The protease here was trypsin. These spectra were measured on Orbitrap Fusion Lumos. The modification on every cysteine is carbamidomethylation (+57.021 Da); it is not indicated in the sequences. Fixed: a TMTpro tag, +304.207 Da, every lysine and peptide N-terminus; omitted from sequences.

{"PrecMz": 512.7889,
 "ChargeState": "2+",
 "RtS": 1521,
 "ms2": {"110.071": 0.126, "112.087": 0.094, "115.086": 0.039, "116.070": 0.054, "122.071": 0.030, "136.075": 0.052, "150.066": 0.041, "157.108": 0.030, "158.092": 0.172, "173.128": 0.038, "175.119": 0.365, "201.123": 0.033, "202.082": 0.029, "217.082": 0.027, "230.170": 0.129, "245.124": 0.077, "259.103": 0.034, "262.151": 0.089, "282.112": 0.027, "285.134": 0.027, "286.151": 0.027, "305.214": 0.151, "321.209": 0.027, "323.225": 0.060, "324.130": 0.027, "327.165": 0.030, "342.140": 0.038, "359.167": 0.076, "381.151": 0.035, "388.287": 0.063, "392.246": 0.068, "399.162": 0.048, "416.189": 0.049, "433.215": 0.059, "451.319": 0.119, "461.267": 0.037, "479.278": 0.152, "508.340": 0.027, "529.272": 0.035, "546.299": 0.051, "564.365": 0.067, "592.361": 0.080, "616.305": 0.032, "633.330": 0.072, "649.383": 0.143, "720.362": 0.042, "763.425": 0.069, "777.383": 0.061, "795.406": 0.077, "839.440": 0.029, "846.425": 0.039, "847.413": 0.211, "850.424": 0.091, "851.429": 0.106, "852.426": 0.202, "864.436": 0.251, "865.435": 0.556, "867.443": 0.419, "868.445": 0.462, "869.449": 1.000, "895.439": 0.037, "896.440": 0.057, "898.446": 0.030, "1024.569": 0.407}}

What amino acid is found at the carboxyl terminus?
Arginine, i.e. R.

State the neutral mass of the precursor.
Take the m/z, subtract 1.00728, multiply what remains by 2, and you get 1023.563 Da.

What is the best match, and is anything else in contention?
1) SSLGNSR, 99%

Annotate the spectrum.
112.087 Imm-R-NH3
157.108 y1-H2O
158.092 y1-NH3
175.119 y1
245.124 y2-NH3
259.103 GNS internal
262.151 y2
305.214 cleaved tag
359.167 y3-NH3
392.246 b1
416.189 y4-NH3
433.215 y4
461.267 b2-H2O
479.278 b2
529.272 y5-NH3
546.299 y5
564.365 a3
592.361 b3
616.305 y6-NH3
633.330 y6
649.383 b4
763.425 b5
1024.569 parent